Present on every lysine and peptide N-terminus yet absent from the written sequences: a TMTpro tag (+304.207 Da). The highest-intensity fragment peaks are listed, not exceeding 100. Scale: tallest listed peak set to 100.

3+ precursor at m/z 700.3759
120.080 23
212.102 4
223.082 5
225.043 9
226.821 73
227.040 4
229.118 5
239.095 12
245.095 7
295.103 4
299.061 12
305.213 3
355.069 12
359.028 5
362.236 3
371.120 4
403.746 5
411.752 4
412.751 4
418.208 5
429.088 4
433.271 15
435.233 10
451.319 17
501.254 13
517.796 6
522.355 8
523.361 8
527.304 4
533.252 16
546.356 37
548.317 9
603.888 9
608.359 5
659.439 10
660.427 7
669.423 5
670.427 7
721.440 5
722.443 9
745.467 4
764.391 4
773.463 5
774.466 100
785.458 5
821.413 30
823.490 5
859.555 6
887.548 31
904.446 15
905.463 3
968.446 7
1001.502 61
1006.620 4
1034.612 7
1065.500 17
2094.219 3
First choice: GALLDLFPM(+15.99)GSELPYR (near certain)
Elemental formula: C90[13C]7H152N20[15N]2O27S; Precursor error: -1.7 ppm; Intensity explained: 61%; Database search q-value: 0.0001; Measured neutral mass: 2098.106 Da
Ion assignments: 120.08 is imm. F, 229.12 is internal LD, 245.10 is internal PM(+15.99), 305.21 is whole tag, 362.24 is b1+, 418.21 is y3-NH3+, 433.27 is b2+, 435.23 is y3+, 501.25 is y9-CH4SO++, 533.25 is y9++, 546.36 is b3+, 548.32 is y4+, 659.44 is b4+, 764.39 is y6+, 774.47 is b5+, 821.41 is y7+, 859.56 is a6+, 887.55 is b6+, 904.45 is y8-CH4SO+, 968.45 is y8+, 1001.50 is y9-CH4SO+, 1006.62 is a7+, 1034.61 is b7+, 1065.50 is y9+

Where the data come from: Proteins were subjected to digestion with trypsin. Acquired on Orbitrap Fusion Lumos.